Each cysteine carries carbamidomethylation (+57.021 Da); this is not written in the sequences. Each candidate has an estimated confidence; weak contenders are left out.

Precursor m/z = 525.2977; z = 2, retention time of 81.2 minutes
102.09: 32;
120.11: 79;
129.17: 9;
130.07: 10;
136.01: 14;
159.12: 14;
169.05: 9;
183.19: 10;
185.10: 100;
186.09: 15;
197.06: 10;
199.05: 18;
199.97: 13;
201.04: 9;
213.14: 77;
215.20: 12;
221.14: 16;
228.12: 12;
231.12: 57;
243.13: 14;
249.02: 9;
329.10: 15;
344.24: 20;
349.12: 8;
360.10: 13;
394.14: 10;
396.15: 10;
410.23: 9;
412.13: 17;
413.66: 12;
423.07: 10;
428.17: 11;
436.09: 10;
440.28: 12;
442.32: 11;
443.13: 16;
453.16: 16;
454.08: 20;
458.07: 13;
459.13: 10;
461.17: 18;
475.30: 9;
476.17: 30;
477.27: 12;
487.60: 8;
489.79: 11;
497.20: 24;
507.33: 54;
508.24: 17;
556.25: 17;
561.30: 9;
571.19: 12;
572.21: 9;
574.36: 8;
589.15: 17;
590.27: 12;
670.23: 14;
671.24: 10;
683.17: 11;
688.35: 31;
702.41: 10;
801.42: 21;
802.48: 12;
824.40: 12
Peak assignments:
249.02 y2+
476.17 y4+
589.15 y5+
213.14 b2+
360.10 b3+
461.17 b4+
574.36 b5+
688.35 b6+
801.42 b7+
556.25 b5-H2O+
185.10 a2+
120.11 imm. F
477.27 y4+ 13C
802.48 b7+ 13C
Best candidate: VIFTLNIET (prob. 99%)
Mods: none | Formula: C49H80N10O15 | Calculated mass: 1048.5805 Da | Precursor error: +0.4 ppm | Matched intensity: 38% | Bond coverage: 6 of 8 | Species: Homo sapiens | Measured neutral mass: 1048.581 Da

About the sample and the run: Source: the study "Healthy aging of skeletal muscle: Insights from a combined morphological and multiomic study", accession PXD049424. The sample was sourced from Homo sapiens. The sample: material: skeletal muscle biopsy; clinical group: healthy (no neuromuscular disorder); extract: whole tissue protein lysate, tryptic digest. Cleavage enzyme: trypsin. MS instrument: Orbitrap Fusion Lumos | fragmentation: HCD. Fragment masses are of low resolution, good to about 0.5 m/z.